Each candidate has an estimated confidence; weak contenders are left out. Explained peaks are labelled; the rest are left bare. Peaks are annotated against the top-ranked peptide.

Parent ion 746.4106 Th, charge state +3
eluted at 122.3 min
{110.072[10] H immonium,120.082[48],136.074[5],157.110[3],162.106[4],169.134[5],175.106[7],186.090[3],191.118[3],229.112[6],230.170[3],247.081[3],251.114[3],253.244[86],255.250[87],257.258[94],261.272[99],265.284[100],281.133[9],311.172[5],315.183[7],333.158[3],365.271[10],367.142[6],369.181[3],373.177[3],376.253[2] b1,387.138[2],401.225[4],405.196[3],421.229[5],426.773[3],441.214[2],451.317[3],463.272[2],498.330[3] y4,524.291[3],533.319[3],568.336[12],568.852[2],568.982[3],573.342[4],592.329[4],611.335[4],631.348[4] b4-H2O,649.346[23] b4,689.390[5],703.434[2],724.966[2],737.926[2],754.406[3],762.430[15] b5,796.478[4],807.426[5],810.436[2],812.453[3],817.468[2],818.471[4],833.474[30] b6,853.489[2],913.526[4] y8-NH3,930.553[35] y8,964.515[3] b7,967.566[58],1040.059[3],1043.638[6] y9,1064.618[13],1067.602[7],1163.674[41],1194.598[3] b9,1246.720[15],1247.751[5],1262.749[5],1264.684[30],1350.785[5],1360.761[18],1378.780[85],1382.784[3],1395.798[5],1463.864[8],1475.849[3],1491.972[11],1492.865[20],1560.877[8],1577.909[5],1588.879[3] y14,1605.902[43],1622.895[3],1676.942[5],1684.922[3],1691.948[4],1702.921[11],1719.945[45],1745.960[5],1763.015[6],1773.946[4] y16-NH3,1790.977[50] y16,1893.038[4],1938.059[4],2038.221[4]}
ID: (tmtpro)-AASDIAMTELPPTHPIRL
Assignment confidence: tentative
Also possible: -
Precursor neutral mass: 2236.210 Da

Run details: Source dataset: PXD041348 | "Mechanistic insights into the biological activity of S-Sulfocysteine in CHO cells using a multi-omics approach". The sample under study is from Cricetulus griseus. Sample conditions: run type: fraction series; strain: CHO-K1 GS; material: cells; extract: tryptic peptides, high pH reversed-phase fraction; fraction: fraction 3. The proteins underwent trypsin digestion. Run on timsTOF Pro.